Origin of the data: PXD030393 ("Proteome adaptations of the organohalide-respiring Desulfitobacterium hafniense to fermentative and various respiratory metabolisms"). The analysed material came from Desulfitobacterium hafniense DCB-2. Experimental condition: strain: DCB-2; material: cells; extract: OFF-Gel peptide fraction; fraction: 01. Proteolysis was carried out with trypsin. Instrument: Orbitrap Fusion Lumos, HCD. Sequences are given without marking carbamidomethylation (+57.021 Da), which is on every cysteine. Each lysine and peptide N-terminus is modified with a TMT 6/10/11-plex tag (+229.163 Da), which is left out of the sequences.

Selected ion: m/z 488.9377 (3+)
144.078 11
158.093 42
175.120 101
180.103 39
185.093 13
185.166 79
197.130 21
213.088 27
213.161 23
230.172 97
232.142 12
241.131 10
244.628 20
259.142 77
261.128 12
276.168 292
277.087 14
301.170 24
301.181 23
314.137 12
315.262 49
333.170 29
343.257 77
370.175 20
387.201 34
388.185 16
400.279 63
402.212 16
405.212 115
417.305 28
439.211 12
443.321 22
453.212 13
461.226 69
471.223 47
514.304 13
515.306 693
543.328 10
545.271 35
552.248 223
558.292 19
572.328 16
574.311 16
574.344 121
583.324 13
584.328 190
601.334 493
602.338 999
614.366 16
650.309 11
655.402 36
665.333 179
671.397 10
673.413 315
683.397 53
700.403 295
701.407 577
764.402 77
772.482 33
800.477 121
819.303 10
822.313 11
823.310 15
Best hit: IGDSVVIM(ox)ETR
Match confidence: confident, 99%
Lower-ranked matches: nothing close
Formula: C59[13C]4H110N15[15N]O21S
Bond coverage: 10 of 10
Protein match: Small ribosomal subunit protein uS17 (rpsQ, B8G1X5)
Location: 56-66
Organism: Desulfitobacterium hafniense
Order not shown by the fragments: none
Explained peaks:
144.078 11 n/a
158.093 42 y1-NH3
175.120 101 y1
180.103 39 n/a
185.093 13 n/a
185.166 79 internal-VI-CO
197.130 21 n/a
213.088 27 n/a
213.161 23 internal-VI
230.172 97 intact tag
232.142 12 n/a
241.131 10 n/a
244.628 20 n/a
259.142 77 y2-NH3
261.128 12 internal-IM(ox)
276.168 292 y2
277.087 14 internal-M(ox)E
301.170 24 y5-CH4SO^2
301.181 23 n/a
314.137 12 n/a
315.262 49 a1
333.170 29 y5^2
343.257 77 b1
370.175 20 n/a
387.201 34 y3-H2O
388.185 16 y3-NH3
400.279 63 b2
402.212 16 n/a
405.212 115 y3
417.305 28 n/a
439.211 12 n/a
443.321 22 n/a
453.212 13 n/a
461.226 69 n/a
471.223 47 n/a
514.304 13 n/a
515.306 693 b3
543.328 10 n/a
545.271 35 n/a
552.248 223 y4
558.292 19 n/a
572.328 16 n/a
574.311 16 n/a
574.344 121 a4
583.324 13 n/a
584.328 190 b4-H2O
601.334 493 y5-CH4SO
602.338 999 b4
614.366 16 n/a
650.309 11 n/a
655.402 36 n/a
665.333 179 y5
671.397 10 n/a
673.413 315 a5
683.397 53 b5-H2O
700.403 295 y6-CH4SO
701.407 577 b5
764.402 77 y6
772.482 33 a6
800.477 121 b6
819.303 10 n/a
822.313 11 n/a
823.310 15 n/a